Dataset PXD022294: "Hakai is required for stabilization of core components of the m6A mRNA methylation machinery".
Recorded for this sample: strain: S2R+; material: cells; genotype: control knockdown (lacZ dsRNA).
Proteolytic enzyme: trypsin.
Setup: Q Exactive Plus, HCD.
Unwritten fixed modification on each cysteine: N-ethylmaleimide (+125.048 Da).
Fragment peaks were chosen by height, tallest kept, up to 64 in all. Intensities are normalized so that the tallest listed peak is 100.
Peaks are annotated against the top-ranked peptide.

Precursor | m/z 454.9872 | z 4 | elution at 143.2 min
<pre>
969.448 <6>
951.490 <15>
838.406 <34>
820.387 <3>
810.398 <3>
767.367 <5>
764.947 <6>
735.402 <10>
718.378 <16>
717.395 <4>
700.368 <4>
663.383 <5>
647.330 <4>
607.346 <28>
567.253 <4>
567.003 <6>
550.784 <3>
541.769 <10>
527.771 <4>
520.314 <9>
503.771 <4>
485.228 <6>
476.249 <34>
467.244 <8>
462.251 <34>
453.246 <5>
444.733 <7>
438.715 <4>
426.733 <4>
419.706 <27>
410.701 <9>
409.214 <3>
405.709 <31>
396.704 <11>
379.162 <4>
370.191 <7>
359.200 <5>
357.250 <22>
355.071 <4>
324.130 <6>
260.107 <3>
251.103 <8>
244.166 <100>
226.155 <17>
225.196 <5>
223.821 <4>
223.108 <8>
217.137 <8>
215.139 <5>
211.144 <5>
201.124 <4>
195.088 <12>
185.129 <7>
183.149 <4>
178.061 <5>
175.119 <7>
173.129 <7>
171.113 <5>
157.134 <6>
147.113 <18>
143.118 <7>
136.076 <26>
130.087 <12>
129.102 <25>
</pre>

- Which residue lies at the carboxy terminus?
  K, lysine.

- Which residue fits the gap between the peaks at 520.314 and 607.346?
  The gap equals 87.032 and corresponds to serine (S), which has a residue mass of 87.032.

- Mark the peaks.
  129.10: y1-H2O; 130.09: y1-NH3; 136.08: imm Y; 147.11: y1; 157.13: int LA-CO; 173.13: int SL-CO; 183.15: int LP-CO; 185.13: int LA; 195.09: b2; 201.12: int SL; 211.14: int LP; 223.11: int SY-CO; 226.16: y2-H2O; 244.17: y2; 251.10: int SY; 260.11: int MQ; 324.13: b3; 357.25: y3; 359.20: y6-H2O++; 379.16: int QSY; 410.70: b8-H2O++; 419.71: b8++; 467.24: b9-H2O++; 476.25: b9++; 520.31: y4; 541.77: b10++; 567.25: b5; 607.35: y5; 717.40: y6-H2O; 718.38: y6-NH3; 735.40: y6; 767.37: b7; 838.41: b8; 951.49: b9

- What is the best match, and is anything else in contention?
  GHEKDSLALMQSYLPK, near certain, 99%